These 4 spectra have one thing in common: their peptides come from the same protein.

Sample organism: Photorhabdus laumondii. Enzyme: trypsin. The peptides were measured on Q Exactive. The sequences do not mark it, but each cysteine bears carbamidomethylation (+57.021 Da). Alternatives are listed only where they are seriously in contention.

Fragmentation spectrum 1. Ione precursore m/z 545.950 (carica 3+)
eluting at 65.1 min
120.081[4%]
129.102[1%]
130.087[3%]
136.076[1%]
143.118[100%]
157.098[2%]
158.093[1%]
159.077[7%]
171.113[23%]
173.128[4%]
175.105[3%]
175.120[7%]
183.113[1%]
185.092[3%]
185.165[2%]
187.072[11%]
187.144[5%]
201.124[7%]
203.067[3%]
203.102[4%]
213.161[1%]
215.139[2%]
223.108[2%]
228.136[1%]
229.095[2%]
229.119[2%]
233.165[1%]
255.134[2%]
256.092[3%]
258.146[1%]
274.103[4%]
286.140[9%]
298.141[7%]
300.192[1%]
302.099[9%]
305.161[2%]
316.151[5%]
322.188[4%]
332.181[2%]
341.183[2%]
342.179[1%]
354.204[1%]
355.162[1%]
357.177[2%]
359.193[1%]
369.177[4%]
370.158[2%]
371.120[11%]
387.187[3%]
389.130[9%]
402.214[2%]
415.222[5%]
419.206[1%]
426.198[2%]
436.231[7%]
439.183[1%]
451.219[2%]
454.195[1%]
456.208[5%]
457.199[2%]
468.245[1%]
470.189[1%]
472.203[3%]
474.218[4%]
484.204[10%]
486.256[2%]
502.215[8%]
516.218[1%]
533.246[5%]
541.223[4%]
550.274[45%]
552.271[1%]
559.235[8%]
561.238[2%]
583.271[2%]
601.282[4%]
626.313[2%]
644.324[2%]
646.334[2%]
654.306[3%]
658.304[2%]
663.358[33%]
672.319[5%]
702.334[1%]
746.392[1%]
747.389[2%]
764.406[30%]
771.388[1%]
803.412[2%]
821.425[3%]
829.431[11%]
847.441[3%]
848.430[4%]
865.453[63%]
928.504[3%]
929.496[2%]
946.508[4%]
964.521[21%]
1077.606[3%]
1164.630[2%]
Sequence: GIDADSLVTTLNNFR (prob. 99%)
Labelled peaks: 143.118 (a2), 865.453 (y7), 550.274 (y4), 663.358 (y5), 764.406 (y6), 171.113 (b2), 964.521 (y8), 187.072 (internal DA), 302.099 (internal DAD), 389.130 (internal DADS), 286.140 (b3), 559.235 (b6), 201.124 (internal SL), 436.231 (y3), 159.077 (internal DA-CO), 175.120 (y1), 298.141 (internal DSL-H2O), 187.144 (internal TL-CO), 533.246 (y4-NH3), 672.319 (b7), 415.222 (internal DSLV), 316.151 (internal DSL), 203.102 (internal TT), 848.430 (y7-NH3), 173.128 (internal SL-CO), 322.188 (y2), 120.081 (Imm-F), 541.223 (b6-H2O), 946.508 (y8-H2O), 274.103 (internal ADS), 654.306 (b7-H2O), 1077.606 (y9), 175.105 (internal TT-CO), 256.092 (internal ADS-H2O), 472.203 (b5), 387.187 (internal ADSL), 203.067 (internal DS), 185.092 (internal TT-H2O), 847.441 (y7-H2O), 1164.630 (y10), 332.181 (y5++), 646.334 (y5-NH3), 357.177 (b4), 305.161 (y2-NH3), 229.119 (internal ID), 215.139 (internal TL), 185.165 (internal LV-CO), 644.324 (a7), 229.095 (internal NN), 771.388 (b8), 183.113 (internal SL-H2O), 746.392 (y6-H2O), 419.206 (y3-NH3), 258.146 (a3), 342.179 (internal LNN), 213.161 (internal LV), 300.192 (internal SLV), 454.195 (b5-H2O), 228.136 (internal LN), 158.093 (y1-NH3)

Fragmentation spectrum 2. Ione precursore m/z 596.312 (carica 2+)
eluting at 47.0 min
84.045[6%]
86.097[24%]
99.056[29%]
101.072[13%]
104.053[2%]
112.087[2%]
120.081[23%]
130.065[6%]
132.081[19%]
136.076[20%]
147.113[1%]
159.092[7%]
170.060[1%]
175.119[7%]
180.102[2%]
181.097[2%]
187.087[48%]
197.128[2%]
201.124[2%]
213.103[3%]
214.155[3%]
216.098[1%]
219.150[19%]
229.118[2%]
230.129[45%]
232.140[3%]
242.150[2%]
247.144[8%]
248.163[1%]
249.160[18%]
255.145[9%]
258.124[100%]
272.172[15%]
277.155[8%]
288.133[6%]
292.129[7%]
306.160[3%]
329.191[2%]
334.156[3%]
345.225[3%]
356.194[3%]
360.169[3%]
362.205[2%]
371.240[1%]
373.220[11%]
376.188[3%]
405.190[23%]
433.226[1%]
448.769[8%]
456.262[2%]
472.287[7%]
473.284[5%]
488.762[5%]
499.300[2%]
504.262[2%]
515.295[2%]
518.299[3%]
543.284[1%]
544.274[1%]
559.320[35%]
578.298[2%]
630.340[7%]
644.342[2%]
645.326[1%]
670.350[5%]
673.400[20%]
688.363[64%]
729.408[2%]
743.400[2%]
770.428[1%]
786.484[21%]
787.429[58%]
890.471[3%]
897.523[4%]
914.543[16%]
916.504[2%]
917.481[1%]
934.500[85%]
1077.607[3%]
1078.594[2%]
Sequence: AWFVESVTPR (prob. 99%)
Labelled peaks: 258.124 (b2), 934.500 (y8), 688.363 (y6), 787.429 (y7), 230.129 (a2), 559.320 (y5), 120.081 (Imm-F), 405.190 (b3), 219.150 (internal FV-CO), 272.172 (y2), 373.220 (y3), 255.145 (y2-NH3), 247.144 (internal FV), 472.287 (y4), 159.092 (Imm-W), 175.119 (y1), 84.045 (Imm-E-H2O), 670.350 (y6-H2O), 306.160 (internal WF-CO), 334.156 (internal WF), 376.188 (internal FVE), 356.194 (y3-NH3), 201.124 (internal VT), 229.118 (internal VE), 504.262 (b4), 112.087 (Imm-R-NH3), 433.226 (internal WFV), 917.481 (y8-NH3)
Apparently also in the isolation window: IYQLISQLGR (2+), giving 232.140 (y2), 277.155 (b2), 345.225 (y3), 473.284 (y4), 518.299 (b4), 673.400 (y6), 786.484 (y7), 914.543 (y8), 1077.607 (y9)

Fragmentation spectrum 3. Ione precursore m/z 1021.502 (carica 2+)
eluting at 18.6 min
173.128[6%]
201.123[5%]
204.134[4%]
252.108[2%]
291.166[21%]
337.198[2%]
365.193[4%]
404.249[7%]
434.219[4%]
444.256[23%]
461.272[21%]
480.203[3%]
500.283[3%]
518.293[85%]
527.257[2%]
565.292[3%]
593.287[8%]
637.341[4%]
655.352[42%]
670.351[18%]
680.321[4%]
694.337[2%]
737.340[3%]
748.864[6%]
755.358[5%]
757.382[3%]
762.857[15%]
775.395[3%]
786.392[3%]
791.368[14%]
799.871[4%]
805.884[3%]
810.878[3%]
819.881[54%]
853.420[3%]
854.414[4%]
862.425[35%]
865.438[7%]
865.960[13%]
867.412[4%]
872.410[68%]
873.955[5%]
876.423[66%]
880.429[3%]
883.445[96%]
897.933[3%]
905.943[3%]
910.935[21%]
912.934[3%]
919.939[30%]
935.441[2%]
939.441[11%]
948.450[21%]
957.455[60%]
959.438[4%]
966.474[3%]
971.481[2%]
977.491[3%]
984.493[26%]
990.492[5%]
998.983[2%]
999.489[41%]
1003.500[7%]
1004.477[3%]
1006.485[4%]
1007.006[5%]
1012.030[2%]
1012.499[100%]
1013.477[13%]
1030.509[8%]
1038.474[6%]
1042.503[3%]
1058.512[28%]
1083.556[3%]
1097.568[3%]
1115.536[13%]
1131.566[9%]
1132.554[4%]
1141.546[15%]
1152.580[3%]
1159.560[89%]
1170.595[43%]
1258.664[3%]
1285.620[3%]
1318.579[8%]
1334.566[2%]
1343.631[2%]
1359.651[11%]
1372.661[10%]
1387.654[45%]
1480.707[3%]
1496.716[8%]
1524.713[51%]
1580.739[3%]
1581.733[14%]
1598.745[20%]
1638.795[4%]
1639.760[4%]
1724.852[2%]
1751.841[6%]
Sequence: TVSRPESDSVTPMHGGISGK (prob. 99%)
Labelled peaks: 1012.499 (precursor-H2O++), 883.445 (y9), 1159.560 (b11), 518.293 (y6), 872.410 (b8), 876.423 (b17++), 819.881 (b16++), 1524.713 (b14), 1387.654 (b13), 1170.595 (y12), 655.352 (y7), 919.939 (b18++), 1058.512 (b10), 984.493 (y10), 444.256 (b4), 910.935 (b18-H2O++), 948.450 (b19++), 291.166 (y3), 461.272 (y5), 1598.745 (y16), 670.351 (b6), 1141.546 (b11-H2O), 762.857 (b14++), 1581.733 (b15), 791.368 (b15++), 939.441 (b19-H2O++), 1359.651 (a13), 1372.661 (y14), 1131.566 (a11), 1030.509 (a10), 1496.716 (a14), 593.287 (internal PMHGGI), 865.438 (y9-H2O), 404.249 (y4), 1751.841 (b17), 173.128 (a2), 201.123 (b2), 204.134 (y2), 959.438 (b9), 799.871 (y16++), 637.341 (y7-H2O), 365.193 (internal HGGI), 867.412 (b17-H2O++), 1132.554 (a11 isotope), 966.474 (y10-H2O), 786.392 (y8), 480.203 (internal PMHGG), 1083.556 (y11), 1152.580 (y12-H2O), 810.878 (b16-H2O++), 912.934 (y18-NH3++), 500.283 (y6-H2O), 757.382 (b7), 1285.620 (y13), 1580.739 (y16-H2O), 694.337 (b13++), 252.108 (internal HGG)

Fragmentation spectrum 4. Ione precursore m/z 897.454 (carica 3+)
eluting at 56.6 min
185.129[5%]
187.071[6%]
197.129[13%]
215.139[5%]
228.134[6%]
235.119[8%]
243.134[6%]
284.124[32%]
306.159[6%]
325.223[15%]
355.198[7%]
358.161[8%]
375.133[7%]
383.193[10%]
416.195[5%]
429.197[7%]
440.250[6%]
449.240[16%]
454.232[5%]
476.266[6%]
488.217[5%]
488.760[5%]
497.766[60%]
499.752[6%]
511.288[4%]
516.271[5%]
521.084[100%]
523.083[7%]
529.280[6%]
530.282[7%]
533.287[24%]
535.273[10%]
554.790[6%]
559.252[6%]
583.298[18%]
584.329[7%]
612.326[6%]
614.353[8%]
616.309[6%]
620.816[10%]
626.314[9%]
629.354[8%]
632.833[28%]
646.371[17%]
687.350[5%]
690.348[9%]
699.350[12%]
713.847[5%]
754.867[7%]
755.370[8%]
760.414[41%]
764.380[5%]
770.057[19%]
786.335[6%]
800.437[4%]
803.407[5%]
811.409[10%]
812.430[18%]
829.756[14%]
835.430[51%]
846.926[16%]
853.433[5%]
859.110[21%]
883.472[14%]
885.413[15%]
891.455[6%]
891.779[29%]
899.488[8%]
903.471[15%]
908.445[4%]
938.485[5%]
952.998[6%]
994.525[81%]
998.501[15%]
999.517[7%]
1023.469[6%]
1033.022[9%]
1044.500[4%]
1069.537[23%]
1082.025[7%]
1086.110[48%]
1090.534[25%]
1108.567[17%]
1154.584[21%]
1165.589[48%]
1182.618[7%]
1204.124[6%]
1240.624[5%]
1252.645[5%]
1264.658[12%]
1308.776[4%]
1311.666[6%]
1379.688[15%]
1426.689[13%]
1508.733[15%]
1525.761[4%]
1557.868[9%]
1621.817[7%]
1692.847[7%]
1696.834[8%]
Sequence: DAPVKDCVLALEDVGNPHNLGGIMR (prob. 99%)
Labelled peaks: 994.525 (y9), 497.766 (y9++), 835.430 (y23+++), 1165.589 (y11), 760.414 (y7), 284.124 (b3), 891.779 (precursor-NH3+++), 632.833 (y12++), 1090.534 (y20++), 533.287 (y5), 1069.537 (b10), 859.110 (y24+++), 1154.584 (y21++), 583.298 (y11++), 646.371 (y6), 1108.567 (y10), 449.240 (y8++), 846.926 (y16++), 1379.688 (y13), 325.223 (internal PVK), 998.501 (b9), 1508.733 (y14), 885.413 (b8), 903.471 (y17++), 1426.689 (b13), 197.129 (internal PV), 699.350 (internal PVKDCV), 1264.658 (y12), 811.409 (y15++), 383.193 (b4), 535.273 (b10++), 690.348 (y13++), 1033.022 (y19++), 626.314 (b6), 1696.834 (b16), 755.370 (y14++ isotope), 235.119 (internal PH), 358.161 (internal LED), 999.517 (b9 isotope), 754.867 (y14++), 1692.847 (y16), 1621.817 (y15), 429.197 (internal ALED), 375.133 (internal DCV), 355.198 (a4), 1182.618 (b11), 1082.025 (y20-NH3++), 243.134 (internal LE), 306.159 (y2), 228.134 (internal NL), 440.250 (internal PVKD), 499.752 (b9++), 1311.666 (b12), 891.455 (precursor-H2O+++), 952.998 (y18++), 476.266 (y4), 187.071 (b2), 1204.124 (y22++), 554.790 (y10++), 1252.645 (y23++), 215.139 (internal LE-CO), 185.129 (internal LA), 713.847 (b13++), 488.217 (internal DCVL), 511.288 (b5), 1525.761 (b14)

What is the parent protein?
tRNA/rRNA methyltransferase (GPY51_11705, A0A6L9JNP8).

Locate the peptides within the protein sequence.
TVSRPESDSVTPMHGGISGK (65-84), AWFVESVTPR (122-131), DAPVKDCVLALEDVGNPHNLGGIMR (184-208), GIDADSLVTTLNNFR (244-258).

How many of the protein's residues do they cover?
70 of 338 residues (21%).